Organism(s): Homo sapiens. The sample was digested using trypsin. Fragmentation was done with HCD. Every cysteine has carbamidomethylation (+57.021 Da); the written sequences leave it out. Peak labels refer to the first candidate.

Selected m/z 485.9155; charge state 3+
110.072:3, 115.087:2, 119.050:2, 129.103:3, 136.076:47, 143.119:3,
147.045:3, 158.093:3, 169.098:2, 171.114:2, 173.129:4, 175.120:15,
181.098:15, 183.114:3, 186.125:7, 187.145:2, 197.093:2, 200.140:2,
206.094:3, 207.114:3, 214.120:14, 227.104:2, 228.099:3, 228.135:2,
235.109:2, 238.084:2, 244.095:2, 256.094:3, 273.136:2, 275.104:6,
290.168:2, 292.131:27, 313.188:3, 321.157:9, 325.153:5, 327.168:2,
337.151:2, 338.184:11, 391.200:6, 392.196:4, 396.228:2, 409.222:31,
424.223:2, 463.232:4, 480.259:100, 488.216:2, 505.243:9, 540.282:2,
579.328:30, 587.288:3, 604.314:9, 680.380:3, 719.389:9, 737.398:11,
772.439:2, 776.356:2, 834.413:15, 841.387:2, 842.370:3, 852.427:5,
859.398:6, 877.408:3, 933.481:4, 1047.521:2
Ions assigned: y_1 +R 175.120; y_2 +Y 338.184; y_3 +A 409.222; y_4 +A 480.259; y_5 +V 579.328; y_5²⁺ 290.168; y_6 +T 680.380; y_7 +G 737.398; y_8 +D 852.427; b_2 +YQ 292.131; b_3 +V 391.200; b_4 +N 505.243; b_5 +V 604.314; b_7 +DG 776.356; b_8 +T 877.408; b_10 +VA 1047.521; y_1-NH3 158.093; y_2-NH3 321.157; y_3-NH3 392.196; y_4-NH3 463.232; y_7-H2O 719.389; y_8-H2O 834.413; y_9-H2O 933.481; b_2-NH3 275.104; b_4-NH3 488.216; b_5-NH3 587.288; b_8-H2O 859.398; VA-CO internal 143.119; VA internal 171.114; VN-CO internal 186.125; QV-CO internal 200.140; AY-CO internal 207.114; VN internal 214.120; QV internal 228.135; AY internal 235.109; VNV internal 313.188; imm. Y 136.076
What it could be:
- YQVNVDGTVAAYR 0.99
Elemental formula: C64H98N18O21
Precursor error: +6.4 ppm
Matched intensity: 84%
Bonds covered: 11 of 12
Protein's organism: Homo sapiens